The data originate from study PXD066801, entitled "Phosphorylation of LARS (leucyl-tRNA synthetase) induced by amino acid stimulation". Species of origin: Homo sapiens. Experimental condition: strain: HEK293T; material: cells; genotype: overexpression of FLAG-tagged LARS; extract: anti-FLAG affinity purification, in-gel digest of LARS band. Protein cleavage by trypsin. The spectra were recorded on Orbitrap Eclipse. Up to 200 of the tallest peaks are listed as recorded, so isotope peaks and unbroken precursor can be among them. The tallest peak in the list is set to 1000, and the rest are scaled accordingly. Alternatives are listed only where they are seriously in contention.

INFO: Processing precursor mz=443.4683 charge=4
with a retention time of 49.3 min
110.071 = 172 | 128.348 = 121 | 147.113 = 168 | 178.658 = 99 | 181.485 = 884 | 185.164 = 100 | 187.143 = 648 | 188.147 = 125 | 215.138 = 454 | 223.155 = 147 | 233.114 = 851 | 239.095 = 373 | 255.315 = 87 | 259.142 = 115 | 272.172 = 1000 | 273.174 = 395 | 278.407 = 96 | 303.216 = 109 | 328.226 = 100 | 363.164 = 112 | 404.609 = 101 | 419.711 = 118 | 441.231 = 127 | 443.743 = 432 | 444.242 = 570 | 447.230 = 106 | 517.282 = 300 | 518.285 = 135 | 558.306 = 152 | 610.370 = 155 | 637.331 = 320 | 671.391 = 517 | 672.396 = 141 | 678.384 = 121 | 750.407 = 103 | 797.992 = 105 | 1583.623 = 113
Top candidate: NSKHEELMLGDPC[+57.0215]LK
Probability correct: 90%
Other possibilities: none in contention
Error: +0.0 ppm | Bonds covered: 4 of 14 | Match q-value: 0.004 | Protein's organism: Homo sapiens | Order taken from the database: N1-E6, M8-D11, P12-L14
Annotation: y1 +K at 147.113, y4 +PC[+57.0215]L at 517.282, y4²⁺ at 259.142, b6²⁺ at 363.164, b7²⁺ +L at 419.711, imm H at 110.071, y4+i at 518.285